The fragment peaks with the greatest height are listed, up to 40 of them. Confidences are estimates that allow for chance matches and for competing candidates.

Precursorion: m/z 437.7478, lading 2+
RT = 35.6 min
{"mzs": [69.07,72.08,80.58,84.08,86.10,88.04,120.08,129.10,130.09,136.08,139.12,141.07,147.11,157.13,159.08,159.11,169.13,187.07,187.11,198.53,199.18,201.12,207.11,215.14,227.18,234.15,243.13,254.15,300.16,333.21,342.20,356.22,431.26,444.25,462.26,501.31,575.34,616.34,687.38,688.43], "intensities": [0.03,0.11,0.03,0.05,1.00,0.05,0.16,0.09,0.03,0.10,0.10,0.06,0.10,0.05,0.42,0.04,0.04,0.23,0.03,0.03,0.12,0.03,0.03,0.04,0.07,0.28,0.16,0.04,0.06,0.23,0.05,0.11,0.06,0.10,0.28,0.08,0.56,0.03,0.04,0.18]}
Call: DAIIEVSK (prob. 0.99)
Modifications: none | Monoisotopic mass: 873.4807 Da | Bond coverage: 6 of 7 | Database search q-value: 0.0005 | Neutral mass: 873.481 Da
Matched peaks:
Imm-L/I 86.10
y5 575.34
a2 159.08
y4 462.26
y2 234.15
b2 187.07
y3 333.21
y6 688.43
int IE 243.13
int II-CO 199.18
Imm-V 72.08
int IIE 356.22
y4-H2O 444.25
y1 147.11
y1-H2O 129.10
int II 227.18
b3 300.16
a1 88.04
int IEV 342.20
Imm-K-NH3 84.08
int IE-CO 215.14
int VS-CO 159.11
int VS 187.11
y1-NH3 130.09

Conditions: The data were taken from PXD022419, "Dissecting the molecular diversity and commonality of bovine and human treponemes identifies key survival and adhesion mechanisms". Recorded for this sample: organism: Treponema phagedenis; material: cell pellet. The proteins had been digested by trypsin. Instrument of acquisition: Q Exactive.